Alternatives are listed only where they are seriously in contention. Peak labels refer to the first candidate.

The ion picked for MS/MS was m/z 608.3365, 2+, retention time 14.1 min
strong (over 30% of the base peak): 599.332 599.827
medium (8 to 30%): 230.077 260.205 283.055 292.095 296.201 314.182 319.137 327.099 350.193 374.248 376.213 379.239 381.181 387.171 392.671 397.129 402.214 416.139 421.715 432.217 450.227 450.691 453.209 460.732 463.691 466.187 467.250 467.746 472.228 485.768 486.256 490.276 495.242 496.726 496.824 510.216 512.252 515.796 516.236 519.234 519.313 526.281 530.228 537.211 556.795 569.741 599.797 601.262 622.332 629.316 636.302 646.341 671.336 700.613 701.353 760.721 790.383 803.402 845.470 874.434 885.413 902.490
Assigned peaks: 845.470: y9, 902.490: y10 +G, 515.796: y11(2+) +K, 314.182: b3 +QGK, 421.715: b9(2+), 450.227: b10(2+) +G, 526.281: b12-H2O(2+), 599.332: p-H2O(2+), 599.827: p-NH3(2+)
What it could be:
  QGKGGSDVLGAVK (moderate)
Precursor neutral mass: 1214.658 Da

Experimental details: The measurements were made on timsTOF Pro.